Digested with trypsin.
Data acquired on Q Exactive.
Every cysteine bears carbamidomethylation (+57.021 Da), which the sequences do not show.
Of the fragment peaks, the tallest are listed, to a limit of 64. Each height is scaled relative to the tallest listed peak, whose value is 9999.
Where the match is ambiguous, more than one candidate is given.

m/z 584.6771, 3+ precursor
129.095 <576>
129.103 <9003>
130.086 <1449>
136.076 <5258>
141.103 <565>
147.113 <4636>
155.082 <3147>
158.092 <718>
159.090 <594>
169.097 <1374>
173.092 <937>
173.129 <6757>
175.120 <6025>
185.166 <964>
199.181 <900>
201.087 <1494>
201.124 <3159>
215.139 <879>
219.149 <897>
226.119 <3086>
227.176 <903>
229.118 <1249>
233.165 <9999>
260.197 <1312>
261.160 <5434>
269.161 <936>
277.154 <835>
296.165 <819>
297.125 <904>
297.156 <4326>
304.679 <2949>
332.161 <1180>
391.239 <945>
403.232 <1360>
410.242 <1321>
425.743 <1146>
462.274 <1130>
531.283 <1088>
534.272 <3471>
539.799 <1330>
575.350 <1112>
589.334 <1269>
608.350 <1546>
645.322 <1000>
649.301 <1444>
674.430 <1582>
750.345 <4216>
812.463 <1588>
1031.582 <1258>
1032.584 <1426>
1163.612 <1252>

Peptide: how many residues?
16 residues long.

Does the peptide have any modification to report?
The answer is no.

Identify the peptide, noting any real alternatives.
KALTGHLEEVVLAMLK [99%]

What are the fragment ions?
129.103 = y1-H2O | 130.086 = y1-NH3 | 147.113 = y1 | 260.197 = y2 | 296.165 = b6-NH3++ | 304.679 = b6++ | 391.239 = y3 | 425.743 = b8++ | 462.274 = y4 | 531.283 = b10-NH3++ | 539.799 = b10++ | 589.334 = b11++ | 608.350 = b6 | 674.430 = y6 | 812.463 = y15++ | 1031.582 = y9 | 1032.584 = y9 M+1

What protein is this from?
Annexin A1 (Anxa1, P10107), residues 98 to 113.

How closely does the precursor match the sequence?
The calculated value is m/z 584.6745, and the resulting error is +4.5 ppm.